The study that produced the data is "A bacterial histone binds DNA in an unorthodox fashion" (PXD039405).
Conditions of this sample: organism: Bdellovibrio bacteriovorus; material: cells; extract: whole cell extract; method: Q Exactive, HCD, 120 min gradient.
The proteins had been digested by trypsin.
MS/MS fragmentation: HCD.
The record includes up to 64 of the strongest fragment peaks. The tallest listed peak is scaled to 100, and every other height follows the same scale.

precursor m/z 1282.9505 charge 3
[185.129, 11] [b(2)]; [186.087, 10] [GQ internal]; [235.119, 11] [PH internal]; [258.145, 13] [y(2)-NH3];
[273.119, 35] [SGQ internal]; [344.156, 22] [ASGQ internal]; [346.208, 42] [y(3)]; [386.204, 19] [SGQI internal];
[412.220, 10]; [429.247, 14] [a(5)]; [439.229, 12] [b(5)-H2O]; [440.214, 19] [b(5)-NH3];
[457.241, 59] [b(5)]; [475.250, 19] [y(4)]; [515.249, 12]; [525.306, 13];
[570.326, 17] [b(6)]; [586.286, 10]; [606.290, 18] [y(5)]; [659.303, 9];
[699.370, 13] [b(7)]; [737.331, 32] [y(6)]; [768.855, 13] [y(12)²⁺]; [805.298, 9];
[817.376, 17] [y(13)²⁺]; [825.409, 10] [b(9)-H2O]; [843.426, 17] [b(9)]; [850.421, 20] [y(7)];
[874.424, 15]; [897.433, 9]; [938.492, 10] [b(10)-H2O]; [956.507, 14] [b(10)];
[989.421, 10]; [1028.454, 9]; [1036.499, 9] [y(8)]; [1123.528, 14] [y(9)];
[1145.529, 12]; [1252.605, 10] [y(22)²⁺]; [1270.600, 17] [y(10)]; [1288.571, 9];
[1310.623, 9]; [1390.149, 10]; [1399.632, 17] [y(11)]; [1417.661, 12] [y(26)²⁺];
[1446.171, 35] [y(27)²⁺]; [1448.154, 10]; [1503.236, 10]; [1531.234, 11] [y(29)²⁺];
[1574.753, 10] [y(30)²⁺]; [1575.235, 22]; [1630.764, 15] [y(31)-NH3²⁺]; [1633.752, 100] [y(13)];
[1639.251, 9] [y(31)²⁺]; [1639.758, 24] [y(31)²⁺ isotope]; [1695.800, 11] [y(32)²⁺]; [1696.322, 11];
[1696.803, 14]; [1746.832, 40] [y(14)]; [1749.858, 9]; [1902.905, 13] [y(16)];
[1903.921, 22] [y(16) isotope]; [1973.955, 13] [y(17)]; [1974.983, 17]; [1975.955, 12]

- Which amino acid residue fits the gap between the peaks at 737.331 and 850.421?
  The separation is 113.090, consistent with leucine or isoleucine (L/I) at residue mass 113.084.

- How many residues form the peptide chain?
  Number of residues: 37.

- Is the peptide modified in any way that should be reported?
  No, none to report.

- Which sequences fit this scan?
  IASGQIESGIGGGTDTNSDIAGVLPHEFSWIMMEAQK (very high, 99%)

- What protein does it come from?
  Acetyl-CoA acetyltransferase (B9G79_08785, A0A1Z3N869, Bdellovibrio bacteriovorus), residues 108 to 144.